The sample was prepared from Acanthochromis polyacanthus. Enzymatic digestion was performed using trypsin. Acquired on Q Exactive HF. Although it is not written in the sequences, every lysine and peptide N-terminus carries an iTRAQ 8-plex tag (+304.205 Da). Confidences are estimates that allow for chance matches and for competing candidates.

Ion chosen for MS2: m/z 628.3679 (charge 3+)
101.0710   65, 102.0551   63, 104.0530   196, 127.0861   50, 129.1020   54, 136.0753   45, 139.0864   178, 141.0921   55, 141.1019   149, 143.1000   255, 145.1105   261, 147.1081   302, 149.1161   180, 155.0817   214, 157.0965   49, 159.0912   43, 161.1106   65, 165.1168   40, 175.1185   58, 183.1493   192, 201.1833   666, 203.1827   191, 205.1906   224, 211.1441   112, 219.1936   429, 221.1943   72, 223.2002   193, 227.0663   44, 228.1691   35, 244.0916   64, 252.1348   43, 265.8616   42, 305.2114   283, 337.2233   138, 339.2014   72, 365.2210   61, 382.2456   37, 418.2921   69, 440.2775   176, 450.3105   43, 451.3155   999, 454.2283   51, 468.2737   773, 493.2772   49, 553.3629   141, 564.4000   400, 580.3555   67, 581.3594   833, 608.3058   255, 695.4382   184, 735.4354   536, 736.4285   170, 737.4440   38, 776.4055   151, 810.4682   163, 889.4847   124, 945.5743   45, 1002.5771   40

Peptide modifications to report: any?
No modifications to list.

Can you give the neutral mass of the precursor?
In daltons, 1882.082, from (m/z − 1.00728) × 3.

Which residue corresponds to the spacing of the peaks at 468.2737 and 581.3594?
It works out to 113.0857, which fits leucine or isoleucine (L/I) (residue mass 113.0841).

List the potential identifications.
YLPGPLQDMLK [very strong]

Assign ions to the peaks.
imm Q: 101.07
imm M: 104.05
internal PG-CO: 127.09
imm Y: 136.08
internal PG: 155.08
internal LP-CO: 183.15
internal LP: 211.14
internal QD: 244.09
internal PGP: 252.13
whole tag: 305.21
internal PLQ: 339.20
a1: 440.28
y1: 451.32
internal PLQD: 454.23
b1: 468.27
internal PGPLQ: 493.28
a2: 553.36
y2: 564.40
b2: 581.36
internal PGPLQD: 608.31
y3: 695.44
b4: 735.44
y4: 810.47
b6: 945.57